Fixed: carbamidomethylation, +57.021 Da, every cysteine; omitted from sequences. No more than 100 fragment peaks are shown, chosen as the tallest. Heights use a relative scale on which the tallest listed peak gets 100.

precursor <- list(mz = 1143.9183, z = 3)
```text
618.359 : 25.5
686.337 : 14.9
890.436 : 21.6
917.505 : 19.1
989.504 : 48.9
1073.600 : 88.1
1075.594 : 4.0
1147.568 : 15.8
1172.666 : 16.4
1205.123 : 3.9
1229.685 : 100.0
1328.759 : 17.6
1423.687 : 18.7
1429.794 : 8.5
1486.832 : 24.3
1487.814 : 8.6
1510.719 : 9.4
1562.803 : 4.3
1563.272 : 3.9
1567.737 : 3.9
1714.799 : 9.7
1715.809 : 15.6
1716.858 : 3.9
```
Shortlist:
#1 REETGLGFVGTFESGFTQGTVGVGVDAIGMLGLK	probable, 90%
PTMs: none
Calculated mass: 3428.7286 Da
Error: +1.3 ppm
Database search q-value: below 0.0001
Protein: Basic-amino-acid specific porin OprD (oprD, Q88NK1)
Residues: 61-94
Taxon: Pseudomonas putida
Precursor neutral mass: 3428.733 Da
Stretches of unproven order: R1-L6, G7-F8, G10-T11, F12-E13, T17-Q18, G24-V25, D26-I28, G29-K34
Peak labels: 1229.685 -> y13, 1073.600 -> y11, 989.504 -> b9, 618.359 -> y6, 1486.832 -> y16, 890.436 -> b8, 917.505 -> y9, 1423.687 -> b13, 1328.759 -> y14, 1172.666 -> y12, 1147.568 -> b11, 1715.809 -> b16 isotope, 686.337 -> b6, 1714.799 -> b16, 1510.719 -> b14, 1429.794 -> y15, 1567.737 -> b15

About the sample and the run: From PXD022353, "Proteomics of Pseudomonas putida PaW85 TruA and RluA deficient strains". The analysed material came from Pseudomonas putida KT2440. Conditions of this sample: strain: PaW85 (KT2440 isogenic); material: whole cells; genotype: rluA deletion; medium: M9 glucose + casamino acids; time: mid-log phase. Cleavage enzyme: trypsin. The instrument in this experiment was LTQ Orbitrap XL.